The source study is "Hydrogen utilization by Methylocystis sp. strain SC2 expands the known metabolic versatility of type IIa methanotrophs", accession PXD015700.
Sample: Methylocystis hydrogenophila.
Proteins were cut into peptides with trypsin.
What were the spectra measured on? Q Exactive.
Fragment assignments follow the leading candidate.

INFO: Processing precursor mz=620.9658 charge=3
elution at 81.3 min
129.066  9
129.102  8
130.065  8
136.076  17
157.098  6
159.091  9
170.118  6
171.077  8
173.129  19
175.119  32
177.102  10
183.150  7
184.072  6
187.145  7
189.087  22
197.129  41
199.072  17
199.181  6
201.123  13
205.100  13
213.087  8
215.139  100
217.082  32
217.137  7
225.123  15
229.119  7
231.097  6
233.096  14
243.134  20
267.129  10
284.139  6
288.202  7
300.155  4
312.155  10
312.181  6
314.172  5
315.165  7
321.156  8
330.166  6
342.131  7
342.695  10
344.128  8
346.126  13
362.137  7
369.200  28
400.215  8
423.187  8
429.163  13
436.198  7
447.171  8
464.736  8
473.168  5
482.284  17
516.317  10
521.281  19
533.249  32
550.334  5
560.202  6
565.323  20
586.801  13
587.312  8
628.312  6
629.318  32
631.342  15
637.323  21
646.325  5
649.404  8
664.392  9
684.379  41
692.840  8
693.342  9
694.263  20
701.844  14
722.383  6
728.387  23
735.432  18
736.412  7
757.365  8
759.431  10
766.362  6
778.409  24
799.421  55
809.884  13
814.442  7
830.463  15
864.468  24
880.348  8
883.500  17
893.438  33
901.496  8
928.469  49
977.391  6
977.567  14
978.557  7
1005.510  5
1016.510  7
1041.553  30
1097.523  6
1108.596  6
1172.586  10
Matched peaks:
- 173.129: LS-CO internal
- 175.119: y(1)
- 189.087: SE-CO internal
- 199.072: SE-H2O internal
- 201.123: LS internal
- 205.100: TM-CO internal
- 213.087: ET-H2O internal
- 215.139: a(2)
- 217.082: SE internal
- 225.123: b(2)-H2O
- 231.097: ET internal
- 233.096: TM internal
- 243.134: b(2)
- 300.155: EAV internal
- 312.155: b(3)-H2O
- 312.181: y(2)
- 314.172: LEA internal
- 315.165: y(5)²⁺
- 330.166: b(3)
- 344.128: ETM-H2O internal
- 346.126: SEE internal
- 362.137: ETM internal
- 369.200: y(3)
- 400.215: y(7)²⁺
- 447.171: SEET internal
- 464.736: y(8)²⁺
- 482.284: y(4)
- 521.281: y(9)²⁺
- 565.323: y(5)-CH4SO
- 586.801: y(10)²⁺
- 628.312: y(11)-H2O²⁺
- 629.318: y(5)
- 637.323: y(11)²⁺
- 664.392: y(6)-CH4SO
- 692.840: y(12)-H2O²⁺
- 693.342: y(12)-H2O²⁺+i
- 701.844: y(12)²⁺
- 728.387: y(6)
- 735.432: y(7)-CH4SO
- 757.365: y(13)-H2O²⁺
- 766.362: y(13)²⁺
- 799.421: y(7)
- 809.884: y(14)²⁺
- 864.468: y(8)-CH4SO
- 928.469: y(8)
- 1041.553: y(9)
- 1108.596: y(10)-CH4SO
- 1172.586: y(10)
Suggested sequence: ELSEETMLEAVM(+15.99)LGHR (0.99)
PTMs: oxidation on M12
Chemical formula: C77H129N21O28S2
Precursor mass error: -0.1 ppm
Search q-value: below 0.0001
Residues the ladder does not order: E1-L2
Probable second peptide in the scan: GSGFDFDVELR (2+, m/z 621.29): y(2) 288.202, y(4) 516.317, y(5) 631.342, y(6) 778.409, y(7) 893.438, y(9) 1097.523